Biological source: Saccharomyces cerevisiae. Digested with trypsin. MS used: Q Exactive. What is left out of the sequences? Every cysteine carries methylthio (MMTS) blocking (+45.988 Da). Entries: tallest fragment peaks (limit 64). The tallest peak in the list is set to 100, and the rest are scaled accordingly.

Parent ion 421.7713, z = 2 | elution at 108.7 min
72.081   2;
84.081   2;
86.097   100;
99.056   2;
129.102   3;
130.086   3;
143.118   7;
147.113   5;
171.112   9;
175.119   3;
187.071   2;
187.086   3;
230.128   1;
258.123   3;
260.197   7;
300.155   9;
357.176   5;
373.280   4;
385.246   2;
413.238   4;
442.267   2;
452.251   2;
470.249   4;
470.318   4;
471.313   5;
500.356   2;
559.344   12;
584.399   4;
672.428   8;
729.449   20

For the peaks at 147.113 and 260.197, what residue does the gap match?
Between the peaks lies a gap of 113.084, matching leucine or isoleucine (L/I), for which the residue mass is 113.084.

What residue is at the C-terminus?
The residue is lysine (K).

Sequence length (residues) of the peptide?
8 residues.

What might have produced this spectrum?
- LGLGEIIK | 0.99

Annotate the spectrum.
86.10 imm. L/I; 729.45 y7; 559.34 y5; 300.16 LGE internal; 171.11 b2; 672.43 y6; 143.12 a2; 260.20 y2; 357.18 GLGE internal; 147.11 y1; 373.28 y3; 413.24 LGEI internal; 129.10 y1-H2O; 130.09 y1-NH3; 84.08 imm. K-NH3; 187.07 GE internal; 452.25 b5-H2O

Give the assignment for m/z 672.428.
What appears at m/z 672.428 is y6, namely the last 6 residues (LGEIIK), charge 1+.